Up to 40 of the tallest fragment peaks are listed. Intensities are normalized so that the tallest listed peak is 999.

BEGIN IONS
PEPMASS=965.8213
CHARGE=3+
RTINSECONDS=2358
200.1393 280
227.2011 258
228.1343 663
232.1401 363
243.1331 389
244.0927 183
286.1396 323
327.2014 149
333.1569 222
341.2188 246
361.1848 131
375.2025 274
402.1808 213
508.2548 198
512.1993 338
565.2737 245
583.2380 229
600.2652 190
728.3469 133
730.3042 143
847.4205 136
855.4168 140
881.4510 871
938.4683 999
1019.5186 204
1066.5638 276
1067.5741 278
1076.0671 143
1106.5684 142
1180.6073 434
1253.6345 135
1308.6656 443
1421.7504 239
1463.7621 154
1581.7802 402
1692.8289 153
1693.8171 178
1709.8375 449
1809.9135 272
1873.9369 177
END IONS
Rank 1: no confident match
Measured neutral mass: 2894.442 Da

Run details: Organism of origin: Mus musculus. Experimental condition: strain: C2C12; material: differentiated myotubes, mitochondrial fraction; treatment: pulsed SILAC heavy arginine and lysine; time: 6 hours labelling. Proteolysis was carried out with trypsin. Run on Q Exactive, fragmented with HCD.